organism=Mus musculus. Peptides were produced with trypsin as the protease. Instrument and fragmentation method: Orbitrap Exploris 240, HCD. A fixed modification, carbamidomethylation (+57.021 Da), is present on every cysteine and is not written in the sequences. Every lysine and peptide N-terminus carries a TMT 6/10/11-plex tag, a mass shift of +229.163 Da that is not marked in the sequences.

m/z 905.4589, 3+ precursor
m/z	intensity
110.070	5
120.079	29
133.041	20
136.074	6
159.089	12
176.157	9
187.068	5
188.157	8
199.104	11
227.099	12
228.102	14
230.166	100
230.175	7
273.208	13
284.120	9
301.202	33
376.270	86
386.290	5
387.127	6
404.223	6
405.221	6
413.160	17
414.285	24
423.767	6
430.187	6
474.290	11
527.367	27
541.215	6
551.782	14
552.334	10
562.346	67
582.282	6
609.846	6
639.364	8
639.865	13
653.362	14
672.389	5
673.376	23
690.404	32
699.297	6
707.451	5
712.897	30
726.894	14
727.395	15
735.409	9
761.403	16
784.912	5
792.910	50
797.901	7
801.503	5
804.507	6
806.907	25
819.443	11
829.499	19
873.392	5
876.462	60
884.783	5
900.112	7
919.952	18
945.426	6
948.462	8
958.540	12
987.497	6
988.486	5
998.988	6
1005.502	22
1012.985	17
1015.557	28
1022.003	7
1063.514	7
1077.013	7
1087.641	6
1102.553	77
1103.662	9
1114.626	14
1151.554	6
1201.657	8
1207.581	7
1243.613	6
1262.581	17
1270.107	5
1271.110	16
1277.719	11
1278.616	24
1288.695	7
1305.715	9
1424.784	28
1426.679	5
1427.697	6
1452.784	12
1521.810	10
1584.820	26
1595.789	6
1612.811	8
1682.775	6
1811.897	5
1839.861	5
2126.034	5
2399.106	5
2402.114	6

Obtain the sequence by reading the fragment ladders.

The neutral mass calculated from the precursor m/z 905.4589 and charge 3+ is 2713.355 Da.

Take water plus a proton (19.018) as the start and read the y series from the C-terminus:
y1 376.270: +357.252 = K(+229.16)
y2 562.346: +186.076 = W
y3 690.404: +128.058 = Q
y4 819.443: +129.039 = E
y5 876.462: +57.019 = G
y6 1005.502: +129.040 = E
y7 1102.553: +97.051 = P
y8 1262.581: +160.028 = C(+57.02)
y? 1682.775: +420.194 = residues left unassigned
Subtracting the last y ion from MH+: 1031.59 = residues left unassigned

b series (read from the N-terminus; start 1.007, a proton):
b1 301.202: +300.195 = A with the terminal +229.16
b2 414.285: +113.083 = L/I
b3 527.367: +113.082 = L/I
b? 1305.715: +778.348 = residues left unassigned
b? 1452.784: +147.069 = F
b? 1612.811: +160.027 = C(+57.02)

Across the two ladders, b 527.367 to the complement of y 1682.775: 505.23 = residues left unassigned
Across the two ladders, b 1305.715 to the complement of y 1682.775: 273.12 = a gap, perhaps C(+57.02) + L/I, or S + W

Sequence with mass gaps: ALL[505.23][273.12]FCPEGEQWK. L is written for L/I.

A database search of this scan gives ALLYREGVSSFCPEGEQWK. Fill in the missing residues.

YREG weighs 505.228, for the gap of 505.23.
VSS weighs 273.132, for the gap of 273.12.
The whole peptide comes to 2713.394 Da, against 2713.355 measured.

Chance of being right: 0.99
Fragment ions:
  120.079 F immonium
  133.041 C(cam) immonium
  136.074 Y immonium
  159.089 W immonium
  187.068 internal-EG
  199.104 internal-PE-CO
  227.099 internal-PE
  230.166 intact tag
  273.208 a1
  284.120 internal-PEG
  301.202 b1
  376.270 y1
  386.290 a2
  387.127 internal-CPE
  413.160 internal-PEGE
  414.285 b2
  423.767 b5 2+
  527.367 b3
  541.215 internal-PEGEQ
  551.782 y7 2+
  562.346 y2
  609.846 b9 2+
  653.362 b10 2+
  672.389 y3-H2O
  673.376 y3-NH3
  690.404 y3
  726.894 b11 2+
  727.395 b11 2+ isotope
  797.901 b12-H2O 2+
  806.907 b12 2+
  819.443 y4
  829.499 b5-NH3
  876.462 y5
  919.952 b14 2+
  948.462 b15 2+
  958.540 b6-NH3
  987.497 y6-H2O
  988.486 y6-NH3
  1005.502 y6
  1012.985 b16 2+
  1015.557 b7-NH3
  1077.013 b17 2+
  1102.553 y7
  1114.626 b8-NH3
  1201.657 b9-NH3
  1207.581 y18 2+
  1262.581 y8
  1277.719 a10
  1288.695 b10-NH3
  1305.715 b10
  1424.784 a11
  1452.784 b11
  1584.820 a12
  1595.789 b12-NH3
  1612.811 b12
  1682.775 y12